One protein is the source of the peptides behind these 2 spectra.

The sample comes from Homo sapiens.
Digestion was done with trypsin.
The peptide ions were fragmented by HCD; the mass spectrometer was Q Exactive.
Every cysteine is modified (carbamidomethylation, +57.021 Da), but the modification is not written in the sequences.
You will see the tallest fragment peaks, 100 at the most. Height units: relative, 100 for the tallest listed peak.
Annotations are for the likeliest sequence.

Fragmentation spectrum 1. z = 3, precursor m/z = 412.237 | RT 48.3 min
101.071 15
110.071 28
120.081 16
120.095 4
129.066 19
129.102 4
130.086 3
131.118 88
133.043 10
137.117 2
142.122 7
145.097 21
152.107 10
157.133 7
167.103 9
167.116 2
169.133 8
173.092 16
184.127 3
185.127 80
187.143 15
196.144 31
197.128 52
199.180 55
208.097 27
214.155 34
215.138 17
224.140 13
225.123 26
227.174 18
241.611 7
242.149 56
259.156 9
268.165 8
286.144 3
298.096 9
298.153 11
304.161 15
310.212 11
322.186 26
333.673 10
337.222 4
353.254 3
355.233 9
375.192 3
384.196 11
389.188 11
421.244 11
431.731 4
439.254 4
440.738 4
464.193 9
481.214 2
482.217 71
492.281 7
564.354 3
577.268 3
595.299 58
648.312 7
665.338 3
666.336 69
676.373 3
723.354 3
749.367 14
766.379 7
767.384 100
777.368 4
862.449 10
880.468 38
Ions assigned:
- 101.071: immonium Q
- 110.071: immonium H
- 133.043: immonium C(cam)
- 145.097: internal-TA-CO
- 167.116: y1-H2O+
- 173.092: internal-TA
- 185.127: y1+
- 187.143: internal-LT-CO
- 197.128: internal-LT-H2O
- 199.180: internal-IL-CO
- 214.155: a2+
- 215.138: internal-LT
- 224.140: b2-H2O+
- 225.123: b2-NH3+
- 227.174: internal-IL
- 241.611: y3++
- 242.149: b2+
- 298.096: internal-CH
- 298.153: y4++
- 322.186: y2+
- 333.673: y5++
- 337.222: b3-H2O+
- 355.233: b3+
- 375.192: y6-H2O++
- 384.196: y6++
- 431.731: y7-H2O++
- 440.738: y7++
- 482.217: y3+
- 595.299: y4+
- 666.336: y5+
- 749.367: y6-H2O+
- 767.384: y6+
- 880.468: y7+
Candidate: LQILTALCHR[Label:13C(6)15N(4)]
Certainty: 0.99

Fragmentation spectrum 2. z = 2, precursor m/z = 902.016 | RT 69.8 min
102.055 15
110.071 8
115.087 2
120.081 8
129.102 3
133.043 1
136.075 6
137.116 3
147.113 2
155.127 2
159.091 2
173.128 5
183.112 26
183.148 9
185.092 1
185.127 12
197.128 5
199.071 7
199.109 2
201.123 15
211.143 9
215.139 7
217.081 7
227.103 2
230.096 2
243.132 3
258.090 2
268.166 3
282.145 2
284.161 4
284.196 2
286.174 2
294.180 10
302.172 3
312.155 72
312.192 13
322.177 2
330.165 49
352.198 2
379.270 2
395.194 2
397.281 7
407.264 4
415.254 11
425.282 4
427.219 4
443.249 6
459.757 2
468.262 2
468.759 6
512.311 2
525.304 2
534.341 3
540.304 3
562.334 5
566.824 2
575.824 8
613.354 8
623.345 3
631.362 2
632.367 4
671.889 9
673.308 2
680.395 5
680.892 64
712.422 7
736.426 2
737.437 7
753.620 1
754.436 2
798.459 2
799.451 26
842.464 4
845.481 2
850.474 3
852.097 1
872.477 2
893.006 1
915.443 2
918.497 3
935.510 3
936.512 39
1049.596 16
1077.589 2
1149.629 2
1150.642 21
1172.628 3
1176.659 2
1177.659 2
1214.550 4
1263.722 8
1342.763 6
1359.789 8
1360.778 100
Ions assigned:
- 102.055: immonium E
- 110.071: immonium H
- 173.128: a2+
- 183.112: b2-H2O+
- 183.148: internal-IP-CO
- 185.127: y1+
- 197.128: internal-LT-H2O
- 199.071: internal-SE-H2O
- 201.123: b2+
- 211.143: internal-IP
- 215.139: internal-LT
- 217.081: internal-SE
- 243.132: internal-EI
- 284.196: y2+
- 294.180: internal-PLT-H2O
- 302.172: a3+
- 312.155: b3-H2O+
- 312.192: internal-PLT
- 330.165: b3+
- 352.198: internal-TLH
- 379.270: y3-H2O+
- 397.281: y3+
- 415.254: a4+
- 427.219: internal-SEIP
- 443.249: b4+
- 459.757: y8-H2O++
- 468.759: y8++
- 512.311: a5+
- 525.304: y9++
- 540.304: b5+
- 562.334: internal-PLTLH
- 566.824: y10-H2O++
- 575.824: y10++
- 613.354: y5+
- 632.367: y11++
- 671.889: y12-H2O++
- 680.892: y12++
- 712.422: y6+
- 736.426: b7-H2O+
- 737.437: y13++
- 754.436: b7+
- 799.451: y7+
- 845.481: y15++
- 893.006: parent-H2O++
- 918.497: y8-H2O+
- 936.512: y8+
- 1049.596: y9+
- 1150.642: y10+
- 1263.722: y11+
- 1342.763: y12-H2O+
- 1360.778: y12+
Candidate: LSEIPLTLHSVSELVR[Label:13C(6)15N(4)]
Certainty: 0.99

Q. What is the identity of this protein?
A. Tyrosine-protein kinase BAZ1B (BAZ1B, Q9UIG0).

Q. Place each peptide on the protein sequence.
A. LSEIPLTLHSVSELVR (678-693), LQILTALCHR (746-755).

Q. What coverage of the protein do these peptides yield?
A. They cover 2% of the protein, 26 of its 1483 residues.